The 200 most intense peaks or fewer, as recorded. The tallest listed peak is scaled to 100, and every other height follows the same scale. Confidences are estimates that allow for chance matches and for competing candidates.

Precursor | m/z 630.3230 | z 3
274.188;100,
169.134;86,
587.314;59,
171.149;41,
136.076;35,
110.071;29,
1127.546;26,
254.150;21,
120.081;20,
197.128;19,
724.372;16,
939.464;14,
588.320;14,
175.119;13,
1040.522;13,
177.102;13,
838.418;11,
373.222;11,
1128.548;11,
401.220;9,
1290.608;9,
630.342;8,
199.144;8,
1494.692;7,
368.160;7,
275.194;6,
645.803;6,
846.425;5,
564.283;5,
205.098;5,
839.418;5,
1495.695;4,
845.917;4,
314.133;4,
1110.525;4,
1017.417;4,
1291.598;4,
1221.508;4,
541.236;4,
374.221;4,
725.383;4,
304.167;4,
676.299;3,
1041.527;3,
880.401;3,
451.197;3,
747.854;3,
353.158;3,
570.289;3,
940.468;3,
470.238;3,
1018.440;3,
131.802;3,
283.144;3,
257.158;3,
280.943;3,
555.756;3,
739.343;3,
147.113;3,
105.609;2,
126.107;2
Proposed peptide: VVPVGFYSTTNHPTDVR
Certainty: 99%
PTMs: none; Monoisotopic mass: 1887.9479 Da; Mass error: -0.4 ppm; Share of listed intensity explained: 91%; Bond coverage: 11 of 16; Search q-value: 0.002; Neutral mass: 1887.947 Da; Order not shown by the fragments: P3-V4, G5-F6, P13-D15
Fragment ions: 110.071 immonium H | 120.081 immonium F | 136.076 immonium Y | 169.134 int. VP-28 | 171.149 a2 | 175.119 y1 | 177.102 int. GF-28 | 197.128 int. VP | 199.144 b2 | 205.098 int. GF | 254.150 int. PVG | 257.158 y2-17 | 274.188 y2 | 275.194 y2+i | 304.167 int. VGF | 314.133 int. PTD | 353.158 int. TNH | 368.160 int. GFY | 401.220 int. PVGF | 451.197 int. HPTD | 470.238 y8(2+) | 555.756 y10-17(2+) | 564.283 y10(2+) | 570.289 y5-17 | 587.314 y5 | 588.320 y5+i | 645.803 y11(2+) | 724.372 y6 | 739.343 y13-17(2+) | 747.854 y13(2+) | 838.418 y7 | 839.418 y7+i | 845.917 y15(2+) | 846.425 y15(2+)+i | 939.464 y8 | 940.468 y8+i | 1040.522 y9 | 1041.527 y9+i | 1110.525 y10-17 | 1127.546 y10 | 1128.548 y10+i | 1290.608 y11 | 1494.692 y13 | 1495.695 y13+i

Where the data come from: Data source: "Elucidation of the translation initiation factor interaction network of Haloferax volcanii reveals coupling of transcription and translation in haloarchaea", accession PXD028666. The material is from Haloferax volcanii. Nickel-chelating Sepharose affinity eluates dialyzed, trypsin digested, C18 desalted; nanoLC on 50 cm C18 column, Orbitrap Velos Pro, data-dependent CID or HCD MS/MS; Proteome Discoverer SEQUEST search. The sample: material: cytoplasmic extract, nickel affinity eluate; extract: His6-tag co-affinity isolation, tryptic digest. Proteins were digested with trypsin. Fragmentation by HCD; spectra measured on LTQ Orbitrap Velos.